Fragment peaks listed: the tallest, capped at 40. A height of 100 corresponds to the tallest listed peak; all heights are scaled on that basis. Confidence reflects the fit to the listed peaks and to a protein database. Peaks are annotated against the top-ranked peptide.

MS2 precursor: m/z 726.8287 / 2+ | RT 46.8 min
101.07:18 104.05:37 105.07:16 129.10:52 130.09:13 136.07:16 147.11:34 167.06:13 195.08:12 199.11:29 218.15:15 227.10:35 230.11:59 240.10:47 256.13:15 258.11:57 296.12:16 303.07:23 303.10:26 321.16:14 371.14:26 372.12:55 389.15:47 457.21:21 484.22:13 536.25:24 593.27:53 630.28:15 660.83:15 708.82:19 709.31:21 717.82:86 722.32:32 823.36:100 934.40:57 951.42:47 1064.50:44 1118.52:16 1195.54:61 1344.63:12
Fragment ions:
101.07 a1
104.05 imm M
129.10 y1-18
130.09 y1-17
147.11 y1
218.15 y2
230.11 a2
240.10 b2-18
258.11 b2
321.16 y3
371.14 b3-18
372.12 b3-17
389.15 b3
484.22 b4-18
536.25 y5
593.27 y6
630.28 b5
717.82 prec-18^2+
722.32 y7
823.36 y8
934.40 y9-17
951.42 y9
1064.50 y10
1195.54 y11
Ranked matches:
  QEMLQTEGSQCAK (very high, 99%)
Formula: C57H97N17O23S2
Calculated mass: 1451.6385 Da
Bond coverage: 10 of 12
From protein: V-type proton ATPase subunit H (ATP6V1H, Q9UI12)
Organism: Homo sapiens
Order taken from the database: Q1-E2, S9-Q10

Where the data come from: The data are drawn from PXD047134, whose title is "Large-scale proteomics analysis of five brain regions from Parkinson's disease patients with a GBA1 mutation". Material from Homo sapiens was analysed. Conditions of this sample: material: brain tissue; clinical group: idiopathic Parkinson's disease. Protease used: trypsin. The measurements used Q Exactive HF as the mass spectrometer and HCD for fragmentation.